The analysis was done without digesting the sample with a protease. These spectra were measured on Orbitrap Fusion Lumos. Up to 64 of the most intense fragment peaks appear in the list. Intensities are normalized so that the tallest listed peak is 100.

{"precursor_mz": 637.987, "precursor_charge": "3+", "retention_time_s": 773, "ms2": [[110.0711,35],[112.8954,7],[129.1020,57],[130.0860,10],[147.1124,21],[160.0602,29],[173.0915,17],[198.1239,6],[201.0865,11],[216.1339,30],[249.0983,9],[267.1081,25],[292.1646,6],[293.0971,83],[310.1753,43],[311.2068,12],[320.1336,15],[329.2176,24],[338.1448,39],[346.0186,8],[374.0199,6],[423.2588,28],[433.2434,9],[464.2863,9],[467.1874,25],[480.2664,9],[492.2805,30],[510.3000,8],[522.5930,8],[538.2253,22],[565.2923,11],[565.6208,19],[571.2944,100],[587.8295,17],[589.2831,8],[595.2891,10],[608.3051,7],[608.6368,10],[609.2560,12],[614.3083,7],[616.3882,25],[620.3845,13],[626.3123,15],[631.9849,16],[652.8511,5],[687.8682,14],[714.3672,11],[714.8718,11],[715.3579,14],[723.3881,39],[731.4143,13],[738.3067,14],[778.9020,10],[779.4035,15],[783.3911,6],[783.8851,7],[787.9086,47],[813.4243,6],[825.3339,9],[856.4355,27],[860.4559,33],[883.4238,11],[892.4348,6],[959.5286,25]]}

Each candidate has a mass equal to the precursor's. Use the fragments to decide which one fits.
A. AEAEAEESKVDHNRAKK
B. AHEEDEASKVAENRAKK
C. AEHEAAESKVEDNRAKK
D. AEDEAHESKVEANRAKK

AEHEAAESKVEDNRAKK, labeled C.

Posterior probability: 0.99
Annotated peaks: 110.0711 H immonium, 129.1020 y1-H2O, 130.0860 y1-NH3, 147.1124 y1, 173.0915 a2, 198.1239 SK-H2O internal, 201.0865 b2, 216.1339 SK internal, 249.0983 EH-H2O internal, 267.1081 EH internal, 320.1336 b3-H2O, 329.2176 y3-NH3, 338.1448 b3, 467.1874 b4, 480.2664 y8++, 538.2253 b5, 571.2944 y15+++, 587.8295 y10++, 609.2560 b6, 614.3083 y16+++, 616.3882 y5, 631.9849 prec-H2O+++, 687.8682 y12++, 714.8718 y13-NH3++, 723.3881 y13++, 731.4143 y6, 738.3067 b7, 778.9020 y14-H2O++, 779.4035 y14-H2O++ isotope, 787.9086 y14++, 825.3339 b8, 856.4355 y15++, 860.4559 y7, 883.4238 b16++, 959.5286 y8